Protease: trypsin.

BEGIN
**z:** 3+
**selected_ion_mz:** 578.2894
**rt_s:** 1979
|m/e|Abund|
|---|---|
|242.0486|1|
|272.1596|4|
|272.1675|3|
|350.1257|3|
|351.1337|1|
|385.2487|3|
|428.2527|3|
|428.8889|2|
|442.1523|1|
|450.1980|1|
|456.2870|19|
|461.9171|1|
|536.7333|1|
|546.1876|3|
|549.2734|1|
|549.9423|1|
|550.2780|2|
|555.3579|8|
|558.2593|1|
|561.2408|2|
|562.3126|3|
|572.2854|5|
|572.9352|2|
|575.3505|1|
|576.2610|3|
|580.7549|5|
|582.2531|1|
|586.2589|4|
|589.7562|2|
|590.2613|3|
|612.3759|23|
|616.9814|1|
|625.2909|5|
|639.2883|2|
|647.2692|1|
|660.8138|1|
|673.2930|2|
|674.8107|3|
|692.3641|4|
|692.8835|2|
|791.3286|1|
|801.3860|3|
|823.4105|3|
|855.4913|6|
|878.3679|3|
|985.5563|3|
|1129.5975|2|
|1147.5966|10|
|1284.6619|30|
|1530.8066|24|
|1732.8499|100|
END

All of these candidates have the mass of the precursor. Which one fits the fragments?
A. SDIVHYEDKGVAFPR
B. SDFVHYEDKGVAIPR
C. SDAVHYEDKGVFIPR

B. The number of matched b and y ions is 3 for A, 18 for B and 6 for C.

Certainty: 99%
Fragment ions:
272.1675 → y2
385.2487 → y3
456.2870 → y4
555.3579 → y5
612.3759 → y6
855.4913 → y8
428.2527 → y8++
1147.5966 → y10
1284.6619 → y11
692.3641 → y12++
1530.8066 → y13
823.4105 → y14++
549.2734 → y14+++
350.1257 → b3
586.2589 → b5
878.3679 → b7
561.2408 → b9++
589.7562 → b10++
639.2883 → b11++
674.8107 → b12++
1129.5975 → y10-H2O
580.7549 → b10-H2O++
558.2593 → a5
572.2854 → prec-H2O+++
1732.8499 → prec
590.2613 → b10++ isotope